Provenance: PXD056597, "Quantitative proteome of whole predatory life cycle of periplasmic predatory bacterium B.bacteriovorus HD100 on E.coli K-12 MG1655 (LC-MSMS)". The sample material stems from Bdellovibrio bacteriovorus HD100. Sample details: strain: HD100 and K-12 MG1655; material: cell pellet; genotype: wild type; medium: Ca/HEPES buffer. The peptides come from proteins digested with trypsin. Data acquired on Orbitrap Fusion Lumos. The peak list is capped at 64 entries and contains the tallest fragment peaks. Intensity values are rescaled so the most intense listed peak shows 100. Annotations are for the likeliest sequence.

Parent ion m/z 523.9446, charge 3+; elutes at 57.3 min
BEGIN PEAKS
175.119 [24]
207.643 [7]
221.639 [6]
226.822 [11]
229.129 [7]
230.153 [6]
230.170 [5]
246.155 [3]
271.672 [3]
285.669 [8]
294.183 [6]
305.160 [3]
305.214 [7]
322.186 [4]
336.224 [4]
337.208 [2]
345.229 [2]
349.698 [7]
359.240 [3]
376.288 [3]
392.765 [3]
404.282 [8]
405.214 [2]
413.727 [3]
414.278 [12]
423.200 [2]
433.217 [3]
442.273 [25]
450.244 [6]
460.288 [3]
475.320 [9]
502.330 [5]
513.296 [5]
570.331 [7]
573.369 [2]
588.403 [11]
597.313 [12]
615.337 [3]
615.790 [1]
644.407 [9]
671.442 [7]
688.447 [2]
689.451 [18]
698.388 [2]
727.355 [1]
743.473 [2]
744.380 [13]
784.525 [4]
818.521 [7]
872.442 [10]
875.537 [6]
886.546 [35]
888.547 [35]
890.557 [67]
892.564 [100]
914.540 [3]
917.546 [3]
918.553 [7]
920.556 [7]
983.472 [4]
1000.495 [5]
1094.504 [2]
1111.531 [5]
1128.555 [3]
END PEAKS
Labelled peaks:
442.27 → b1
175.12 → y1
744.38 → y5
597.31 → y4
414.28 → a1
872.44 → y6
285.67 → b2++
349.70 → b3++
305.21 → whole tag
570.33 → b2
450.24 → y3
221.64 → b1++
1000.50 → y7
1111.53 → y8-NH3
322.19 → y2
983.47 → y7-NH3
1128.56 → y8
305.16 → y2-NH3
413.73 → b4++
433.22 → y3-NH3
405.21 → b4-NH3++
423.20 → internal QFF
698.39 → b3
727.36 → y5-NH3
First choice: [+304.2071]-HQQQFFQFR
Confidence in the match: almost certain, 99%
Chemical formula: C67[13C]7H105N19[15N]2O17
Calculated mass: 1568.8173 Da
Error: -3.4 ppm
Explained intensity: 29%
Cleavages seen: 8 of 8
From protein: Beta-galactosidase (lacZ, P00722)
Taxon: Escherichia coli
Precursor neutral mass: 1568.812 Da
Probably co-isolated: [+304.2071]-VAITIAR [z=2] - y2 246.16, y3 359.24, y4 460.29, b2 475.32, y5 573.37, b3 588.40, y6 644.41, b4 689.45